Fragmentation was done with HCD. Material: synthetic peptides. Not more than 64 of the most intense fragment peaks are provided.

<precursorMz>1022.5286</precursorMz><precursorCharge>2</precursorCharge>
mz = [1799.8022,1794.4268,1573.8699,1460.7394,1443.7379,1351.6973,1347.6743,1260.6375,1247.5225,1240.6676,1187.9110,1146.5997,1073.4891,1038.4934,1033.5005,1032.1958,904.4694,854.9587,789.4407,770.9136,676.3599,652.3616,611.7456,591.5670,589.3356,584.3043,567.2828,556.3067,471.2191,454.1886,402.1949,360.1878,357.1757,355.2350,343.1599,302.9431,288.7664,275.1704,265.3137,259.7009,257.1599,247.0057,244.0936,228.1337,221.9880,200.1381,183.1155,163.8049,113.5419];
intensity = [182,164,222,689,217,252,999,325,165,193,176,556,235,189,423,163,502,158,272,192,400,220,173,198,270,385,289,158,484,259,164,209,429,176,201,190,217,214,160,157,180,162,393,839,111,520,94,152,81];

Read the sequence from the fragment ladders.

In neutral form, the 2+ precursor at m/z 1022.5286 has a mass of 2043.043 Da.

y series, read from the C-terminus, beginning at water plus a proton (19.018):
y2 275.1704: +256.1526 = a gap consistent with K + Q
y 589.3356: +314.1652 = a gap consistent with K + W
y 676.3599: +87.0243 = S
y 789.4407: +113.0808 = L/I
y 904.4694: +115.0287 = D
y 1033.5005: +129.0311 = E
y 1146.5997: +113.0992 = L/I
y 1260.6375: +114.0378 = N
y 1347.6743: +87.0368 = S
y 1460.7394: +113.0651 = L/I
Delta mass, final y ion to intact peptide (MH+): 583.31 = a stretch that the mass alone does not identify

Beginning at a proton (1.007), read the b ions from the N-terminus:
b2 228.1337: +227.1264 = a gap consistent with A + R, or L/I + N, or Q + V
b3 343.1599: +115.0262 = D
b4 471.2191: +128.0592 = Q
b5 584.3043: +113.0852 = L/I

Together the steps give [227.1264]DQLLSNLEDLS[314.1652][256.1526], with each open stretch written as its mass. Leu and Ile weigh the same, so both are written L.

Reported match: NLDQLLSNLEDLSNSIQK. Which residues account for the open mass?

NL weighs 227.127, for the gap of 227.1264.
NSI weighs 314.159, for the gap of 314.1652.
QK weighs 256.154, for the gap of 256.1526.
Peptide mass: 2043.048 Da (calculated).

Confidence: 99%
Explained peaks:
  200.1381 a2
  228.1337 b2
  244.0936 int(DQ)
  257.1599 y2-H2O
  275.1704 y2
  343.1599 b3
  355.2350 int(QLL)
  357.1757 int(LDQ)
  402.1949 int(LSNS)
  454.1886 b4-NH3
  471.2191 b4
  556.3067 a5
  567.2828 b5-NH3
  584.3043 b5
  589.3356 y5
  676.3599 y6
  789.4407 y7
  904.4694 y8
  1033.5005 y9
  1146.5997 y10
  1260.6375 y11
  1347.6743 y12
  1443.7379 y13-NH3
  1460.7394 y13